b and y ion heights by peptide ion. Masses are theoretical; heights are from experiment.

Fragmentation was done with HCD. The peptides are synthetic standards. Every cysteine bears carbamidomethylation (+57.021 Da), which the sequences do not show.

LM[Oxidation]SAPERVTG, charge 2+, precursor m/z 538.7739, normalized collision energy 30
177.0870 4 y2
261.1267 38 b2
329.6796 5 y6(2+)
348.1588 12 b3
419.1959 5 b4
432.2565 2 y4
450.7340 5 b8(2+)
482.2318 7 y9(2+)
501.2579 3 b9(2+)
561.2991 2 y5
658.3519 73 y6
729.3890 15 y7
816.4210 100 y8
900.4608 3 b8
963.4564 5 y9

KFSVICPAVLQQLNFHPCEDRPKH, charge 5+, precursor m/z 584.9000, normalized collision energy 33
156.0768 100 y1
269.1664 12 y4(2+)
276.1707 4 b2
284.1717 1 y2
288.1812 5 b5(2+)
326.6799 3 y5(2+)
363.2027 2 b3
368.1965 20 b6(2+)
416.7229 6 b7(2+)
452.2415 5 b8(2+)
462.2711 29 b4
479.5544 2 y11(3+)
517.2491 4 y12(3+)
519.7429 35 y8(2+)
537.3256 10 y4
575.3552 54 b5
588.2723 13 y9(2+)
602.6215 2 y14(3+)
640.3162 6 y15(3+)
652.3525 4 y5
661.8066 7 y10(2+)
718.8281 16 y11(2+)
729.3690 8 y18(3+)
735.3858 37 b6
775.3701 18 y12(2+)
781.3951 4 y6
839.3994 18 y13(2+)
882.4407 3 y22(3+)
903.4757 22 b8
941.4258 4 y7
959.9707 10 y15(2+)
1002.5441 5 b9
1009.5049 5 y16(2+)
1038.4785 35 y8
1045.0234 2 y17(2+)
1175.5375 4 y9

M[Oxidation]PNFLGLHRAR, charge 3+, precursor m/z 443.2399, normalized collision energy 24
175.1190 4 y1
245.0954 8 b2
270.1617 8 y4(2+)
326.7037 4 y5(2+)
355.2144 58 y6(2+)
359.1384 2 b3
411.7565 30 y7(2+)
485.2907 40 y8(2+)
542.3121 70 y9(2+)
590.8385 100 y10(2+)

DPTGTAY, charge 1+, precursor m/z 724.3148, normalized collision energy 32
182.0812 39 y1
213.0870 68 b2
253.1183 40 y2
314.1347 100 b3
371.1561 56 b4
472.2038 100 b5
543.2409 72 b6

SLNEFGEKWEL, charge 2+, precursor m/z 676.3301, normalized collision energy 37
132.1019 61 y1
201.1234 100 b2
315.1663 73 b3
444.2089 49 b4
447.2238 12 y3
546.2615 15 b9(2+)
575.3188 44 y4
591.2773 16 b5
761.3828 42 y6
777.3414 52 b7
908.4512 31 y7
1091.5156 18 b9

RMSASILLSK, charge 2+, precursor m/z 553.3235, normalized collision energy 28
147.1128 36 y1
234.1448 72 y2
323.6707 4 b6(2+)
347.2289 27 y3
380.2127 19 b7(2+)
436.7548 7 b8(2+)
460.3130 10 y4
480.2708 5 b9(2+)
533.2501 7 b5
646.3341 53 b6
759.4182 100 b7
872.5023 83 b8
959.5342 36 b9

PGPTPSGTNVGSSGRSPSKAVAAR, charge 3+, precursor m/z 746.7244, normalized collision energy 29
155.0815 8 b2
175.1190 3 y1
252.1343 2 b3
353.1819 9 b4
665.8629 5 y14(2+)
715.3972 2 y15(2+)
772.4186 3 y16(2+)
799.4785 1 y8
822.9424 2 y17(2+)
851.4532 8 y18(2+)
886.5105 1 y9
894.9692 9 y19(2+)
943.4955 100 y20(2+)
994.0194 10 y21(2+)
1042.5458 5 y22(2+)
1071.0565 11 y23(2+)

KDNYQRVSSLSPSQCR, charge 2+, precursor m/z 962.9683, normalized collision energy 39
175.1190 96 y1
335.1496 18 y2
539.7675 11 b9(2+)
639.8255 10 b11(2+)
647.2930 41 y5
734.3250 23 y6
805.3951 10 b6
841.4073 100 y14(2+)
847.4091 14 y7
934.4411 21 y8
1021.4731 44 y9
1120.5415 32 y10
1191.6117 11 b10

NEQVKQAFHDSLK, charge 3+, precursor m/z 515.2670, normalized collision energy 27
147.1128 53 y1
244.0928 40 b2
300.1610 19 y5(2+)
347.2289 17 y3
372.1514 26 b3
373.6952 6 y6(2+)
409.2138 17 y7(2+)
473.2431 15 y8(2+)
537.2905 40 y9(2+)
541.7725 6 b9(2+)
586.8248 55 y10(2+)
599.3148 55 y5
650.8541 100 y11(2+)
699.3441 26 b12(2+)
715.3754 45 y12(2+)
727.3734 9 b6
746.3832 19 y6
798.4105 17 b7
817.4203 23 y7
945.4789 21 y8
1073.5739 9 y9

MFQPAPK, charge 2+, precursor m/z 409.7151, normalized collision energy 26
147.1128 6 y1
244.1656 88 y2
279.1162 27 b2
315.2027 14 y3
344.1949 4 y6(2+)
407.1747 13 b3
412.2554 100 y4
540.3140 28 y5
687.3824 85 y6

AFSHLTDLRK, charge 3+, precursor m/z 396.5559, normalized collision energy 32
147.1128 5 y1
208.6526 18 y3(2+)
219.1128 8 b2
303.2139 7 y2
316.6899 2 y5(2+)
373.2320 2 y6(2+)
416.2980 100 y3
441.7614 46 y7(2+)
443.2037 3 b4
485.2774 38 y8(2+)
531.3250 16 y4
556.2878 1 b5
558.8116 15 y9(2+)
632.3726 53 y5
745.4567 65 y6
882.5156 4 y7
969.5476 1 y8

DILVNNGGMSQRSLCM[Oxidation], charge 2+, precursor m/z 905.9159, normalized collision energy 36
166.0532 17 y1
229.1183 100 b2
326.0839 33 y2
342.2024 64 b3
439.1680 2 y3
441.2708 6 b4
526.2000 2 y4
682.3011 10 y5
810.3597 5 y6
897.3917 19 y7
1028.4321 6 y8
1085.4536 6 y9
1142.4751 13 y10
1256.5181 7 y11
1285.6317 2 b12
1370.5609 10 y12